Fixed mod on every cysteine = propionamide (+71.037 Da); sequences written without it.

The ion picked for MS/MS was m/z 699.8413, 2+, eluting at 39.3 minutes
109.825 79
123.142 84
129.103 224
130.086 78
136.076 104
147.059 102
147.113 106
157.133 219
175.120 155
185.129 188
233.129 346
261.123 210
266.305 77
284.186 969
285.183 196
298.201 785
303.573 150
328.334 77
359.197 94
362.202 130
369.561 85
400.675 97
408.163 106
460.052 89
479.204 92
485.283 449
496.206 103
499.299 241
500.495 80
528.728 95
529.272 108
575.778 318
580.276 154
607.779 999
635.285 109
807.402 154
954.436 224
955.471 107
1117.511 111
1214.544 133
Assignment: LAPYM[+15.9949]NLSMSQK, almost certain, 99%
Calculated monoisotopic mass: 1397.6683 Da
Error: -0.2 ppm
Explained intensity: 40%
Backbone bonds with an ion: 7 of 11
Residues whose order the peaks leave open: L1-A2, N6-L7, S8-M9, S10-Q11
Labelled peaks: 147.113 is y1 | 362.202 is y3 | 580.276 is y5 | 807.402 is y7 | 954.436 is y8 | 1117.511 is y9 | 1214.544 is y10 | 607.779 is y10^2 | 185.129 is b2 | 129.103 is y1-H2O | 130.086 is y1-NH3 | 575.778 is y10-CH4SO^2 | 157.133 is a2 | 635.285 is int(PYM[+15.9949]NL) | 136.076 is immonium Y

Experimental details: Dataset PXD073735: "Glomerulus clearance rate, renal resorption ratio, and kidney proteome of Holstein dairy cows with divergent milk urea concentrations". The sample derives from Bos taurus. Conditions of this sample: strain: German Holstein; material: kidney cortex and medulla; medium: total mixed ration, 15% crude protein. Proteins were subjected to digestion with trypsin. Instrument = Q Exactive HF.